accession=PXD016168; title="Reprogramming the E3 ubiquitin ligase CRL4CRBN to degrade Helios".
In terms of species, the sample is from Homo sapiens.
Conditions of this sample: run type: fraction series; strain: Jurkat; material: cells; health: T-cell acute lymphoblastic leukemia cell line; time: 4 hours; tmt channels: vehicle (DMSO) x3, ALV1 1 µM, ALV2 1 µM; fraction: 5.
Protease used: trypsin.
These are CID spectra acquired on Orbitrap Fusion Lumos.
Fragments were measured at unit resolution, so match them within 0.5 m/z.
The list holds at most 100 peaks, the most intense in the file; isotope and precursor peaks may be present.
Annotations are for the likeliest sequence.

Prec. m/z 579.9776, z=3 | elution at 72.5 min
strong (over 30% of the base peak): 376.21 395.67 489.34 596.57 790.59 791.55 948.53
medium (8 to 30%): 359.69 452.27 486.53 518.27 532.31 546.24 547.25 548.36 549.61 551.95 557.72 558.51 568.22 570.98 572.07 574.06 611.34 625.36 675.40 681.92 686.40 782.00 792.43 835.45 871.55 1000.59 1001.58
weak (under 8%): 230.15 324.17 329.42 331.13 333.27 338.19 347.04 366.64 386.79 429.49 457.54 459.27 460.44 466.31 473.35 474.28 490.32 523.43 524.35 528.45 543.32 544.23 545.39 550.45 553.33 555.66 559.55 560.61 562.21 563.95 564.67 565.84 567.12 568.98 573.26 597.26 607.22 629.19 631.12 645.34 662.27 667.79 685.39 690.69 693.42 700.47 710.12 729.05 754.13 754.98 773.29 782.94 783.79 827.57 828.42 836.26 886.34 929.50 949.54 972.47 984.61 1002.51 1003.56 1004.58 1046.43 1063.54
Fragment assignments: 376.21 is y1 | 395.67 is b4^2 | 452.27 is b5^2 | 489.34 is y2 | 490.32 is y2 iso1 | 518.27 is a2 | 532.31 is y6^2 or b6^2 | 546.24 is b2 | 574.06 is precursor-H2O^3 | 596.57 is y7^2 | 625.36 is b7^2 | 675.40 is y3 | 681.92 is b8^2 | 835.45 is y4 | 836.26 is y4 iso1 | 948.53 is y5 | 949.54 is y5 iso1
Potential peptides:
- [+229.1629]-RC[+57.0215]EDIC[+57.0215]WIK[+229.1629] [0.99]
Modifications: a TMT 6/10/11-plex tag on the N-terminus, carbamidomethylation on C2, carbamidomethylation on C6 and a TMT 6/10/11-plex tag on K9 | Calculated monoisotopic mass: 1736.9108 Da | Mass error: +0.1 ppm | From protein: N(6)-adenosine-methyltransferase non-catalytic subunit METTL14 (METTL14, Q9HCE5) | Residues: 255-263 | Residues the ladder does not order: R1-C2, E3-D4